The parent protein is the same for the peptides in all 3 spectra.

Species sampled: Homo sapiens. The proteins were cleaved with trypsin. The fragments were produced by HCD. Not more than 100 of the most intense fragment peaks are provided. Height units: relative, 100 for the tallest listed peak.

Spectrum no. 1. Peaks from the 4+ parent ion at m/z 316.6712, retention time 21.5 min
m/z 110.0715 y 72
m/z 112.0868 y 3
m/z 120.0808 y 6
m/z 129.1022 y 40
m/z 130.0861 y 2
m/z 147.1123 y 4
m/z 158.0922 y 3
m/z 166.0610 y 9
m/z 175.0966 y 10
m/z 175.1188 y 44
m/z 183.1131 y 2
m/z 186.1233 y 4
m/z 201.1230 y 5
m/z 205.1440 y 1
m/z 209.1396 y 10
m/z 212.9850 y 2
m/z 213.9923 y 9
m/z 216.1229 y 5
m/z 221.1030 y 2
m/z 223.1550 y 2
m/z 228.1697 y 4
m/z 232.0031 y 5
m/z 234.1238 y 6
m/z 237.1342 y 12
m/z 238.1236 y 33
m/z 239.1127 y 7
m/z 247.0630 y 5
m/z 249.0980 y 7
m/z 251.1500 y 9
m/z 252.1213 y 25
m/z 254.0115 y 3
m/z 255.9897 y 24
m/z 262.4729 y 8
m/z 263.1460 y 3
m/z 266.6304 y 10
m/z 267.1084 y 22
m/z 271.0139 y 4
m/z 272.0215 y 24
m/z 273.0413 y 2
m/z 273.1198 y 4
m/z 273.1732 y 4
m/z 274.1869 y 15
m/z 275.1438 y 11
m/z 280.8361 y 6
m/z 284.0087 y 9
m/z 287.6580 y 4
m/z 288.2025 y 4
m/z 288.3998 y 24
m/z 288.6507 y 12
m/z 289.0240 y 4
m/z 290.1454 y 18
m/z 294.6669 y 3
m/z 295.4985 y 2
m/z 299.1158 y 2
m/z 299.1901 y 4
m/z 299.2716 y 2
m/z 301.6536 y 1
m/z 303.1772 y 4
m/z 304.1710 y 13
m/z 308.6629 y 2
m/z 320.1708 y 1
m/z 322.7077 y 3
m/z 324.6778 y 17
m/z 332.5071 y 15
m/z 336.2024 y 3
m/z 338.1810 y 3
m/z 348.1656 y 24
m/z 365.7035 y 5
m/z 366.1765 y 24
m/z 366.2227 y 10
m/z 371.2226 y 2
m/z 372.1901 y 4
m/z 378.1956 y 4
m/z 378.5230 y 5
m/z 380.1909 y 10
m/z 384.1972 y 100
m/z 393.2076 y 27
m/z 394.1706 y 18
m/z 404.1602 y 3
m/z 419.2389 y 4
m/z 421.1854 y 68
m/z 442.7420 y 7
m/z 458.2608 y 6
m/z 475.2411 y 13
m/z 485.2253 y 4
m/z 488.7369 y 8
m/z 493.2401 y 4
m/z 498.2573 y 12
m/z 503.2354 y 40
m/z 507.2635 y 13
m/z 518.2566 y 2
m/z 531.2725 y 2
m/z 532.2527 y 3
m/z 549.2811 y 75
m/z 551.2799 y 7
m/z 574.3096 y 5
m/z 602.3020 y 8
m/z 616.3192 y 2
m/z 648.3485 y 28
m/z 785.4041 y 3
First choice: IHEVHVKMDR, high, 99%
Ion assignments: 175.1188 is y(1); 290.1454 is y(2); 421.1854 is y(3); 549.2811 is y(4); 275.1438 is y(4)(2+); 648.3485 is y(5); 324.6778 is y(5)(2+); 785.4041 is y(6); 393.2076 is y(6)(2+); 262.4729 is y(6)(3+); 442.7420 is y(7)(2+); 295.4985 is y(7)(3+); 507.2635 is y(8)(2+); 384.1972 is y(9)(3+); 288.3998 is y(9)(4+); 251.1500 is b(2); 380.1909 is b(3); 616.3192 is b(5); 308.6629 is b(5)(2+); 158.0922 is y(1)-NH3; 273.1198 is y(2)-NH3; 404.1602 is y(3)-NH3; 531.2725 is y(4)-H2O; 532.2527 is y(4)-NH3; 266.6304 is y(4)-NH3(2+); 498.2573 is y(8)-H2O(2+); 223.1550 is a(2); 209.1396 is internal VH-CO; 228.1697 is internal VK; 237.1342 is internal VH; 239.1127 is internal HE-CO; 249.0980 is internal HE-H2O; 267.1084 is internal HE; 336.2024 is internal VHV; 348.1656 is internal HEV-H2O; 366.1765 is internal HEV; 503.2354 is internal HEVH; 110.0715 is imm(H); 112.0868 is imm(R-NH3); 288.6507 is y(9)(4+) 13C

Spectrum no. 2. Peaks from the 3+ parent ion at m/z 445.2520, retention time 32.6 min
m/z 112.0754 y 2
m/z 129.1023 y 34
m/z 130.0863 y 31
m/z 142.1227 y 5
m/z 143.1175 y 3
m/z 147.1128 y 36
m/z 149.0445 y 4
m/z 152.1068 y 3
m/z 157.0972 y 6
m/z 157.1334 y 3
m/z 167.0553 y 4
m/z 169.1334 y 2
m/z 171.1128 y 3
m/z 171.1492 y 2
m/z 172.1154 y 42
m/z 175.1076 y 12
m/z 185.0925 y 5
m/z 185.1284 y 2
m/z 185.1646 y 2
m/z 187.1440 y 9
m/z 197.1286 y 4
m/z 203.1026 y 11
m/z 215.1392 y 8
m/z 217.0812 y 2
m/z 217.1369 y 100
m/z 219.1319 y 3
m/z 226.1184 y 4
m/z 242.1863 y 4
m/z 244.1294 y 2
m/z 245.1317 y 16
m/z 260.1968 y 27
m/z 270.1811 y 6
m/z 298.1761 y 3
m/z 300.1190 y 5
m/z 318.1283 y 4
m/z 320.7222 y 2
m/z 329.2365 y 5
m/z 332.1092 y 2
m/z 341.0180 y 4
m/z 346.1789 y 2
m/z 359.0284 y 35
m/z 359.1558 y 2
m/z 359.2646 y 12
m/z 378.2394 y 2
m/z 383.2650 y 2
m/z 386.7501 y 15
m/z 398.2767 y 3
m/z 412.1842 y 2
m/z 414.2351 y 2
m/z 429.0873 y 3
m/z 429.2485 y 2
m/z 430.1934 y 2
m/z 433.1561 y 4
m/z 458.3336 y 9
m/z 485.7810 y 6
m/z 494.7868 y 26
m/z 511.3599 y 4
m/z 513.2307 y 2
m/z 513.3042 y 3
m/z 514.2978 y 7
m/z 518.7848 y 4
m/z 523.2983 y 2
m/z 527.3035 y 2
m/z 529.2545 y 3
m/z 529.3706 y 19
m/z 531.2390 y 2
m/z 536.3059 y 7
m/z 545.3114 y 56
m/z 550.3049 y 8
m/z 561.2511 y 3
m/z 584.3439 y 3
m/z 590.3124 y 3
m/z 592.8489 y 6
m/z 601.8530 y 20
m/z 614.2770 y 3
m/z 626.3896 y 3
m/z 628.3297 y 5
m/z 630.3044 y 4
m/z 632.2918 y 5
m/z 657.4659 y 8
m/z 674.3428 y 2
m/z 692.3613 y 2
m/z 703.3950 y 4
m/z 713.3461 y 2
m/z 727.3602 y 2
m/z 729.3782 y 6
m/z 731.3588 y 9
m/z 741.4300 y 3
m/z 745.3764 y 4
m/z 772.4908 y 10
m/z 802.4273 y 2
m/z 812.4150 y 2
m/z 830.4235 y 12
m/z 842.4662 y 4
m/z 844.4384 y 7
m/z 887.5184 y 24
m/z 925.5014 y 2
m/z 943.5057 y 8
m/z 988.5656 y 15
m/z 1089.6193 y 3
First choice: MLTTDDKAVVLK, high, 99%
Ion assignments: 147.1128 is y(1); 260.1968 is y(2); 359.2646 is y(3); 458.3336 is y(4); 529.3706 is y(5); 657.4659 is y(6); 329.2365 is y(6)(2+); 772.4908 is y(7); 386.7501 is y(7)(2+); 887.5184 is y(8); 988.5656 is y(9); 494.7868 is y(9)(2+); 1089.6193 is y(10); 545.3114 is y(10)(2+); 601.8530 is y(11)(2+); 245.1317 is b(2); 346.1789 is b(3); 129.1023 is y(1)-H2O; 130.0863 is y(1)-NH3; 242.1863 is y(2)-H2O; 320.7222 is y(6)-NH3(2+); 378.2394 is y(7)-NH3(2+); 485.7810 is y(9)-H2O(2+); 536.3059 is y(10)-H2O(2+); 592.8489 is y(11)-H2O(2+); 430.1934 is b(8)-NH3(2+); 217.1369 is a(2); 143.1175 is internal AV-CO; 171.1128 is internal AV; 175.1076 is internal TT-CO; 185.0925 is internal TT-H2O; 187.1440 is internal LT-CO; 197.1286 is internal LT-H2O; 203.1026 is internal TT; 215.1392 is internal LT; 217.0812 is internal TD; 244.1294 is internal DK; 270.1811 is internal AVV; 300.1190 is internal TTD-H2O; 318.1283 is internal TTD; 332.1092 is internal TDD; 359.1558 is internal DDK; 383.2650 is internal AVVL; 398.2767 is internal KAVV; 414.2351 is internal DKAV; 433.1561 is internal TTDD

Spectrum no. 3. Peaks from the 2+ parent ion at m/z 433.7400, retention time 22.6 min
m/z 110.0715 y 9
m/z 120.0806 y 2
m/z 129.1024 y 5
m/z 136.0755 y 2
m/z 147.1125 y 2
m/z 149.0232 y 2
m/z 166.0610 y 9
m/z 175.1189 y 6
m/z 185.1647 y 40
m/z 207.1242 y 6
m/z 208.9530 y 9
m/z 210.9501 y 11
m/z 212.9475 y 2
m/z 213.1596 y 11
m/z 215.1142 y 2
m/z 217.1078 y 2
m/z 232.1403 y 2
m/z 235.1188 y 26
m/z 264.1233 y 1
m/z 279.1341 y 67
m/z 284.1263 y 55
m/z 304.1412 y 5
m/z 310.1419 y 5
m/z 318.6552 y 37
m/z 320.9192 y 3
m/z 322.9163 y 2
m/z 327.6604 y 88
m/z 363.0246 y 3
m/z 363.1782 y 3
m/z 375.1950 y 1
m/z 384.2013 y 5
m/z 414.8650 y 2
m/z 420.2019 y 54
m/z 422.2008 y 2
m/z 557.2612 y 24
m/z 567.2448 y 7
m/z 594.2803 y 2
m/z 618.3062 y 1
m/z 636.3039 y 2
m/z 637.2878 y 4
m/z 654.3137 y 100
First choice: VLPHGMGR, fairly high, 90%
Ion assignments: 175.1189 is y(1); 232.1403 is y(2); 363.1782 is y(3); 420.2019 is y(4); 557.2612 is y(5); 279.1341 is y(5)(2+); 654.3137 is y(6); 327.6604 is y(6)(2+); 384.2013 is y(7)(2+); 213.1596 is b(2); 215.1142 is y(2)-NH3; 637.2878 is y(6)-NH3; 185.1647 is a(2); 207.1242 is internal PH-CO; 235.1188 is internal PH; 110.0715 is imm(H)

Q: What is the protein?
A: FAD-dependent oxidoreductase domain-containing protein 1 (FOXRED1, Q96CU9).

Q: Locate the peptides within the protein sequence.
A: VLPHGMGR (5-12), MLTTDDKAVVLK (253-264), IHEVHVKMDR (266-275).

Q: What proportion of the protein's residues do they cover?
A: Sequence coverage: 30/486 residues, 6%.